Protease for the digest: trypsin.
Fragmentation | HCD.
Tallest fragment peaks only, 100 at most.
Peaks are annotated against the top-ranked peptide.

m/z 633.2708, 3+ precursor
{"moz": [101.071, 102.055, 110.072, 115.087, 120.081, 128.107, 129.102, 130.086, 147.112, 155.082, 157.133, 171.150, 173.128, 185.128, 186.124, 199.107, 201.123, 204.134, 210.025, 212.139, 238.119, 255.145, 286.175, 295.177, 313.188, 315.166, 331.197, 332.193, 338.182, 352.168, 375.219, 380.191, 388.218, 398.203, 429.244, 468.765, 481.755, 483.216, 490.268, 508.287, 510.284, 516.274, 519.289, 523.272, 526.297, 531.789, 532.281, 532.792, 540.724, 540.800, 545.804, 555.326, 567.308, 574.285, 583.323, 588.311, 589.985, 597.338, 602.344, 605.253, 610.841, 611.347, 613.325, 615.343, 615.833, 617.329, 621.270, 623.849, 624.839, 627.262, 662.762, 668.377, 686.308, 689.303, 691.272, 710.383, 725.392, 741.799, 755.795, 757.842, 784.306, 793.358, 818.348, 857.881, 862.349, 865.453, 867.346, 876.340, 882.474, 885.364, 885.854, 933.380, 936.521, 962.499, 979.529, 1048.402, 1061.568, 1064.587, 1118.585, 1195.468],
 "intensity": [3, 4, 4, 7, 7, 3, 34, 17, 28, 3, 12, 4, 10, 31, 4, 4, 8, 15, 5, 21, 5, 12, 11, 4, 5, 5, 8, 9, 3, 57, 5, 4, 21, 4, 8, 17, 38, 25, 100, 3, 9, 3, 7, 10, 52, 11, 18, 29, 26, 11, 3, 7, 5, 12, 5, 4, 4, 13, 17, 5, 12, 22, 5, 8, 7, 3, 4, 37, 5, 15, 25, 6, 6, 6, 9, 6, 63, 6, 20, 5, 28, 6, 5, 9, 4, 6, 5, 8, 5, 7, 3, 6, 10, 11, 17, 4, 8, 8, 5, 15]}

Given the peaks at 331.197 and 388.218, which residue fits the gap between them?
Here the gap is 57.021, a match for glycine (G) with its residue mass of 57.021.

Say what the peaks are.
* 102.055 = immonium E
* 120.081 = immonium F
* 129.102 = y1-H2O
* 130.086 = y1-NH3
* 147.112 = y1
* 313.188 = y3-H2O
* 331.197 = y3
* 352.168 = b6²⁺
* 388.218 = y4
* 483.216 = b8²⁺
* 540.724 = b9²⁺
* 574.285 = y6
* 588.311 = b5
* 605.253 = b10²⁺
* 627.262 = precursor-H2O³⁺
* 662.762 = b11²⁺
* 686.308 = b6-NH3
* 689.303 = y7
* 691.272 = b12²⁺
* 755.795 = b13²⁺
* 784.306 = b14²⁺
* 818.348 = y8
* 862.349 = y16-H2O²⁺
* 867.346 = b16-H2O²⁺
* 876.340 = b16²⁺
* 933.380 = y9
* 1048.402 = y10
* 1195.468 = y11

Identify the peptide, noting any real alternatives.
RRSGMDFDDEDGEGPSK (confidence 99%)

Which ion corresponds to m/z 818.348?
m/z 818.348: y8, the last 8 residues (EDGEGPSK), charge 1+.

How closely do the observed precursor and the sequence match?
A theoretical m/z of 633.2709 puts the error at -0.1 ppm.

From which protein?
Aryl hydrocarbon receptor nuclear translocator 2 (ARNT2, Q9HBZ2), residues 46 to 62.